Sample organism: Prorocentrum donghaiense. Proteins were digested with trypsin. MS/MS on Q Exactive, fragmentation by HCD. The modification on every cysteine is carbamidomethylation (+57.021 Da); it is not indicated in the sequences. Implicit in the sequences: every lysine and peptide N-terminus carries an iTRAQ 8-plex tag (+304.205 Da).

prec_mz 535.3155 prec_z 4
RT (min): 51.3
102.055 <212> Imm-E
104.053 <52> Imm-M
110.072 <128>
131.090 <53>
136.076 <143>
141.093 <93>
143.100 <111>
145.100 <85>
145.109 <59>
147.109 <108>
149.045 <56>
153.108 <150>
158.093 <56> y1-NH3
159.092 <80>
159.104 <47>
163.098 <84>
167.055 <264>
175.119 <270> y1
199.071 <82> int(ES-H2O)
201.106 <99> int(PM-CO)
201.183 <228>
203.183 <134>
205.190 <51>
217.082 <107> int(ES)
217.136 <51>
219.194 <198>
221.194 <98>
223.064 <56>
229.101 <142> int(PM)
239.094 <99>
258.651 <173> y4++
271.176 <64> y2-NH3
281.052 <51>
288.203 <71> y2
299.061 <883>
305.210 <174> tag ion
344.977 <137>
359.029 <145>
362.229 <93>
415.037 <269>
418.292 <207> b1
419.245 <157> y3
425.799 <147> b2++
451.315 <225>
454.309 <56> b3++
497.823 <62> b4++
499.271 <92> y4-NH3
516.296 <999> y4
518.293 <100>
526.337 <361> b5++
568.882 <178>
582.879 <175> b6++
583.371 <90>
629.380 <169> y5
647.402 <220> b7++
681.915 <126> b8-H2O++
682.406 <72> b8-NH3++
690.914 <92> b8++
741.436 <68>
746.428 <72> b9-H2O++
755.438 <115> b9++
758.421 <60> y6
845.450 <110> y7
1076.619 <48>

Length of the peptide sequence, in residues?
14 amino acid residues.

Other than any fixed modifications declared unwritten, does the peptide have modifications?
None.

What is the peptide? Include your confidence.
LKGSGLESELPMLR, probability 99%